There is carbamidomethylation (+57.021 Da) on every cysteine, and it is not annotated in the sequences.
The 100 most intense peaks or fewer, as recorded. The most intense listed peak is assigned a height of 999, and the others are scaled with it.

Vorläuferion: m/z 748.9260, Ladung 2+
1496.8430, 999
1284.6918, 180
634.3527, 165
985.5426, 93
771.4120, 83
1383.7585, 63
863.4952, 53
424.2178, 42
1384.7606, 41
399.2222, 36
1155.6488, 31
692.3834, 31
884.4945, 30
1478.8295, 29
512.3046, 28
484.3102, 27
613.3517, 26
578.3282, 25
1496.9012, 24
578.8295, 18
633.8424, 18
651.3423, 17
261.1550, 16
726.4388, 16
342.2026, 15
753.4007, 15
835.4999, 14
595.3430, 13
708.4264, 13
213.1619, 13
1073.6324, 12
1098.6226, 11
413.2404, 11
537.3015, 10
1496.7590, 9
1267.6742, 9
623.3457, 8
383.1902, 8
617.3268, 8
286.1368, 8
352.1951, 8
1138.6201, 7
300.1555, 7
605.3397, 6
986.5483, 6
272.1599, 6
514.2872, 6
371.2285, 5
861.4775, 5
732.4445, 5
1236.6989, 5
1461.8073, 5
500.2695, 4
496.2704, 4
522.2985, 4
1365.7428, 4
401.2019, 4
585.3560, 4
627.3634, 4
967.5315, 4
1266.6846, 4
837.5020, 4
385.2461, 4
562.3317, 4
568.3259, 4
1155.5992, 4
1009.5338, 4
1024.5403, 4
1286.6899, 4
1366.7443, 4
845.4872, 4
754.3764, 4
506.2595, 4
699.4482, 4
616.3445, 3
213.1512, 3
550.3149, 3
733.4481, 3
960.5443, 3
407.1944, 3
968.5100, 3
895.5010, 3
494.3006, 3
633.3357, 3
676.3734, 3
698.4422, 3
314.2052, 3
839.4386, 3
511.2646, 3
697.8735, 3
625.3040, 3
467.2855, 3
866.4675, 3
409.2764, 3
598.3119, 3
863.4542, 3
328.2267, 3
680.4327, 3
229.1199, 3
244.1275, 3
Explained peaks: b2+ at 213.1619; VE internal at 229.1199; y2-NH3+ at 244.1275; y2+ at 261.1550; GIT internal at 272.1599; VEG internal at 286.1368; EGI internal at 300.1555; a3+ at 314.2052; b3+ at 342.2026; TLH internal at 352.1951; a4+ at 371.2285; GITL internal at 385.2461; b4+ at 399.2222; EGIT internal at 401.2019; y3-NH3+ at 407.1944; y3+ at 424.2178; a5+ at 484.3102; b5-H2O+ at 494.3006; HPIY internal at 511.2646; b5+ at 512.3046; y4+ at 537.3015; y10++ at 578.3282; y10++ iso1 at 578.8295; a6+ at 585.3560; b6-H2O+ at 595.3430; b6+ at 613.3517; y5-NH3+ at 617.3268; y11-H2O++ at 633.8424; y5+ at 634.3527; y12++ at 692.3834; a7+ at 698.4422; b7-H2O+ at 708.4264; b7+ at 726.4388; y6+ at 771.4120; a8+ at 835.4999; b8-H2O+ at 845.4872; b8+ at 863.4952; y7+ at 884.4945; b9+ at 960.5443; y8-H2O+ at 967.5315; y8-NH3+ at 968.5100; y8+ at 985.5426; y8+ iso1 at 986.5483; b10+ at 1073.6324; y9+ at 1098.6226; y10-NH3+ at 1138.6201; y10+ at 1155.6488; b11+ at 1236.6989; y11-H2O+ at 1266.6846; y11-NH3+ at 1267.6742; y11+ at 1284.6918; y12-H2O+ at 1365.7428; y12-H2O+ iso1 at 1366.7443; y12+ at 1383.7585; y12+ iso1 at 1384.7606; precursor+ at 1496.8430
Assignment: LVEGITLHPIYNK (confidence 99%)
Precursor mass error: -1.6 ppm; Bond coverage: 11 of 12; Protein match: Methylmalonyl-CoA mutase (Amuc_1984, B2UNS9); Protein positions: 46-58; Measured neutral mass: 1495.837 Da; Order not fixed by the main ion series: N12-K13

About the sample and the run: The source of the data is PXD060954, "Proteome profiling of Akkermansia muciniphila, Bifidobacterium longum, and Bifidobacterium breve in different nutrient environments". The sample was prepared from Akkermansia muciniphila ATCC BAA-835. Experimental condition: strain: ATCC BAA-835; treatment: monoculture; medium: BHI base medium; material: cell pellet; time: 24 h. Digest: trypsin. Acquisition was done on timsTOF Pro.